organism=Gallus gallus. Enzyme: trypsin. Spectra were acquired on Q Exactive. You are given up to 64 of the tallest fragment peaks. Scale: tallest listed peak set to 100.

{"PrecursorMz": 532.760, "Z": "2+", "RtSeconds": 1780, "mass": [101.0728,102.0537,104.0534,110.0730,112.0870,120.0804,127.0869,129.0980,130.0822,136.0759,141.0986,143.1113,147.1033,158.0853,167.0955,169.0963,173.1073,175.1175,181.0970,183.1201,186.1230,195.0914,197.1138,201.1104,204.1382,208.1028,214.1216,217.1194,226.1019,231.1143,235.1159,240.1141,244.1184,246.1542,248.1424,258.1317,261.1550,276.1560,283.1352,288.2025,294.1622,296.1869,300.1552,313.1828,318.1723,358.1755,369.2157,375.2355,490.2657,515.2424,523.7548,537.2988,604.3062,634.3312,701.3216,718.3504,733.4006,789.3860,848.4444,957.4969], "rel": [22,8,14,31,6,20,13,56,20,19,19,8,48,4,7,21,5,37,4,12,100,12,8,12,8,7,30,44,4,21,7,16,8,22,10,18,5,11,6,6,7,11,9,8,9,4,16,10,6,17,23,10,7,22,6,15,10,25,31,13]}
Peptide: QFANNDVTR, 99%
Monoisotopic mass: 1063.5047 Da
Explained intensity: 19%
Residues the ladder does not order: Q1-F2, V7-T8
Identified fragments:
m/z 101.07: a1
m/z 112.09: immonium R-17
m/z 120.08: immonium F
m/z 175.12: y1
m/z 248.14: a2
m/z 375.24: y3
m/z 490.27: y4
m/z 523.75: parent-18^2
m/z 604.31: y5
m/z 701.32: y6-17
m/z 718.35: y6
m/z 789.39: y7